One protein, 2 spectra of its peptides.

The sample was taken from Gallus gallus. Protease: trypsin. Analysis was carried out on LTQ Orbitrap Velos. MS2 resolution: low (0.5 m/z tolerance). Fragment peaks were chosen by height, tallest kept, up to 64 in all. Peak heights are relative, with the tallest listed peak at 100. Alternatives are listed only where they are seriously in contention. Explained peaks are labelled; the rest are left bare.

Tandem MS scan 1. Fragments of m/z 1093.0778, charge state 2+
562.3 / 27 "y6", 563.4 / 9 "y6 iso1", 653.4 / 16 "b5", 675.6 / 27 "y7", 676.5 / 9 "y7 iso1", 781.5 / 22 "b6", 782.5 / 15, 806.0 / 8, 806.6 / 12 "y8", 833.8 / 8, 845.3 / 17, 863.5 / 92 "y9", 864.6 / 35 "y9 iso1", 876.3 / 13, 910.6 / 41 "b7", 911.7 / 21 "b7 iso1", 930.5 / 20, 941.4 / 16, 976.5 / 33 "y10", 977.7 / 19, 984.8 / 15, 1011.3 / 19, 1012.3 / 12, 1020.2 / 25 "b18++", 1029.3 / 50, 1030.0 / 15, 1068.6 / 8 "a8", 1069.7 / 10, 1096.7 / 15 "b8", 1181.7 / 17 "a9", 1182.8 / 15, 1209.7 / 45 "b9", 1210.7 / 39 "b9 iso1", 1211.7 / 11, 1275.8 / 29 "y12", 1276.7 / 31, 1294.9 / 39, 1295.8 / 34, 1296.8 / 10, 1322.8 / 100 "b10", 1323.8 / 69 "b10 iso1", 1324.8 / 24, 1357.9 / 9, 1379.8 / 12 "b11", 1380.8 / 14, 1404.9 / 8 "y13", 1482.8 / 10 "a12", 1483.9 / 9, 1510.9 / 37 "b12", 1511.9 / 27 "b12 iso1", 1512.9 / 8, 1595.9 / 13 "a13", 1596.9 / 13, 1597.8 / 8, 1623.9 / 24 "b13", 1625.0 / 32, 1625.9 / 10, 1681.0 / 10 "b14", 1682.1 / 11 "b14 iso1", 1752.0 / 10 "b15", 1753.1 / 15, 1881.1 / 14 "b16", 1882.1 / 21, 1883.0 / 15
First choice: YYGLRKEWLIGMLGAESAK
Estimated confidence: 99%
Close rivals: none in contention

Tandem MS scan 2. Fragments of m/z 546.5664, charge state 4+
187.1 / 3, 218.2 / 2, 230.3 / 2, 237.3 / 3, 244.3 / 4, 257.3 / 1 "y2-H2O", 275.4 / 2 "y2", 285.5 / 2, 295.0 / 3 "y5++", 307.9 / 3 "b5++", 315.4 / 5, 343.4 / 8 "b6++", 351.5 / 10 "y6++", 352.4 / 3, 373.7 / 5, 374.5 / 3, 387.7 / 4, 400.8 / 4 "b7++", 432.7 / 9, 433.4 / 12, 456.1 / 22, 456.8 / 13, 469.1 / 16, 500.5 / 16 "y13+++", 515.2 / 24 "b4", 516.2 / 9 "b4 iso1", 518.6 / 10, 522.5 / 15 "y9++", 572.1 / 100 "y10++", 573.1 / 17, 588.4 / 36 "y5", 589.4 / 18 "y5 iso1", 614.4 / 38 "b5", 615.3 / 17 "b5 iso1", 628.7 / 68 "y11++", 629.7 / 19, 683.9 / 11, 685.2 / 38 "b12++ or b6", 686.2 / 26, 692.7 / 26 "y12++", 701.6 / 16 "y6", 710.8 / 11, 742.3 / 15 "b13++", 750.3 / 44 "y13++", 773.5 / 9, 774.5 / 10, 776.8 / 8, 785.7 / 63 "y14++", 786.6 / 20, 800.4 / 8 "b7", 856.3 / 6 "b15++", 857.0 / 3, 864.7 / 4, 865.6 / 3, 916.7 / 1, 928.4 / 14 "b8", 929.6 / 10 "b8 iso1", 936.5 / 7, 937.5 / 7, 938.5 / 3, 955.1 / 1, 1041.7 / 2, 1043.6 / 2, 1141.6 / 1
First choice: HVDYVADQIVTKLIDVVKK
Estimated confidence: 99%
Close rivals: none in contention

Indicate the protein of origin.
DNA topoisomerase 2-alpha (TOP2A, O42130).